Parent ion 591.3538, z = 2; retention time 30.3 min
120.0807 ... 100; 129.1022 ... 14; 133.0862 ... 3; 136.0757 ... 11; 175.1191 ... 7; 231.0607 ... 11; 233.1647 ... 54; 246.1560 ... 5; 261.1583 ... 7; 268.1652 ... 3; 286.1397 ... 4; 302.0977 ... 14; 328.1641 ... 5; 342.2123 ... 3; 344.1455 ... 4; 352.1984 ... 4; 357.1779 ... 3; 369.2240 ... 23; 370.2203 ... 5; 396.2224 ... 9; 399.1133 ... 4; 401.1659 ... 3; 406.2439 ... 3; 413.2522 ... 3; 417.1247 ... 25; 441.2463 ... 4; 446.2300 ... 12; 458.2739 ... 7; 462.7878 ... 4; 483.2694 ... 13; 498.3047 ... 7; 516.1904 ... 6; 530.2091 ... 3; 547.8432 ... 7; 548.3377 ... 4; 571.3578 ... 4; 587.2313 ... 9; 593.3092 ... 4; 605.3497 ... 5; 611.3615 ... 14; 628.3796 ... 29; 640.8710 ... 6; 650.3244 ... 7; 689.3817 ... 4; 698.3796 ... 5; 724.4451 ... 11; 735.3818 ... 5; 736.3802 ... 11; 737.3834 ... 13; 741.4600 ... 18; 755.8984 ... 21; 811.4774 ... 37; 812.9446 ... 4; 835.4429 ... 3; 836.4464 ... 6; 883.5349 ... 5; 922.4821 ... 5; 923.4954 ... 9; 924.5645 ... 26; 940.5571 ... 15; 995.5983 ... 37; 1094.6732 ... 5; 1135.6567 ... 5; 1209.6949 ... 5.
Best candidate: GALGAALGISPVR (confidence 99%)
Elemental formula: C52H92N16O15
Calculated mass: 1180.6928 Da
Intensity explained: 22%
Backbone bonds with an ion: 8 of 12
Protein's organism: Akkermansia muciniphila
Measured neutral mass: 1180.693 Da
Order not fixed by the main ion series: G1-L3, P11-V12
Assignments:
175.1191	y1
352.1984	b5-H2O
413.2522	a6
441.2463	b6
458.2739	y4
571.3578	y5
611.3615	b8
628.3796	y6
724.4451	b9
741.4600	y7
811.4774	b10
883.5349	y9
940.5571	y10
Looks chimeric with: FLDDADVALSLKNPPR (3+), giving b2 261.1583, y3 369.2240, y4 483.2694, y8 924.5645, y9 995.5983, y10 1094.6732, y11 1209.6949

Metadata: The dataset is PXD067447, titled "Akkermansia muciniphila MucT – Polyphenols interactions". This one is from Akkermansia muciniphila ATCC BAA-835. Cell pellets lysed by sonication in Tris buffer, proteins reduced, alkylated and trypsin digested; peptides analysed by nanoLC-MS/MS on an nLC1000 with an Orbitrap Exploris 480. Recorded for this sample: strain: MucT (ATCC BAA-835); material: cells; medium: basal medium; treatment: vehicle control; time: 21 h. Digested with trypsin. Which instrument and fragmentation? Orbitrap Exploris 480 and HCD.